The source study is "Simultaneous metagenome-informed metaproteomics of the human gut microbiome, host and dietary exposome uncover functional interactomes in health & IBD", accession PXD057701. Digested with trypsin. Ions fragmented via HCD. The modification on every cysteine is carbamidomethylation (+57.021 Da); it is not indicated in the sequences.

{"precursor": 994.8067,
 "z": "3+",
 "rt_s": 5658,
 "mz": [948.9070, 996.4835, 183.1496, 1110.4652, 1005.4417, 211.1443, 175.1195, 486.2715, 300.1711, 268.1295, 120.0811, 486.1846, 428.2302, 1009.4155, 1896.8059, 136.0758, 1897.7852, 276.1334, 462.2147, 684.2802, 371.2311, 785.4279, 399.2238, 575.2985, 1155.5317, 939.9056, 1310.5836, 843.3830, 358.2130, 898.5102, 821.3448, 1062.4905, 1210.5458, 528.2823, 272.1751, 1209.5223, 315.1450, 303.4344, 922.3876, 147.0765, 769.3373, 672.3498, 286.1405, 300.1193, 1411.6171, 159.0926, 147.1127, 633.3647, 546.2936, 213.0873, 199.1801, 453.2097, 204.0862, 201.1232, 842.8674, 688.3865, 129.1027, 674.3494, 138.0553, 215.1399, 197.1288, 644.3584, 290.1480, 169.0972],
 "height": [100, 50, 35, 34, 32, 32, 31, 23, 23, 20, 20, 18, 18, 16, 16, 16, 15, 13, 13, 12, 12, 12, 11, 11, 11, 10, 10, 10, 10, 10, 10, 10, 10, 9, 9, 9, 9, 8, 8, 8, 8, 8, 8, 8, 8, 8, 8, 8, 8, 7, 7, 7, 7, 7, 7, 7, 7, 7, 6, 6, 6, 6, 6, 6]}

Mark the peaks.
{"y1 +R": 175.12, "y2 +D": 290.15, "y3 +Y": 453.21, "y5 +CA": 684.28, "y6 +H": 821.34, "y7 +T": 922.39, "y8 +S": 1009.42, "y9 +T": 1110.47, "y10 +V": 1209.52, "y11 +T": 1310.58, "y12 +T": 1411.62, "y15++ +SAD": 842.87, "y17 +PD": 1896.81, "y17++": 948.91, "y18++ +I": 1005.44, "b3 +TSP": 286.14, "b4 +I": 399.22, "b5 +F": 546.29, "b6 +Q": 674.35, "y17-H2O++": 939.91, "y21-NH3++": 1210.55, "b3-H2O": 268.13, "b5-H2O": 528.28, "a4": 371.23, "int(PI-CO)": 183.15, "int(TV)": 201.12, "int(PI)": 211.14, "int(PD)": 213.09, "int(WL-CO)": 272.18, "int(FQ)": 276.13, "int(PDS)": 300.12, "int(WL)": 300.17, "int(QW)": 315.15, "int(PIF)": 358.21, "int(QWL)": 428.23, "int(FQW)": 462.21, "int(PDSAD)": 486.18, "int(PIFQ)": 486.27, "int(IFQW)": 575.30, "int(PIFQW)": 672.35, "imm F": 120.08, "imm Y": 136.08, "imm W": 159.09}

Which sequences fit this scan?
1. TSPIFQWLIPDSADTTVTSTHCAYDR - 0.99

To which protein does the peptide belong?
Deoxyribonuclease-1 (Dnase1, P49183, Mus musculus), residues 210 to 235.

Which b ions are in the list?
b3, b4, b5 and b6.

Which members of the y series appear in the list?
y1, y2, y3, y5, y6, y7, y8, y9, y10, y11, y12, y15, y17 and y18.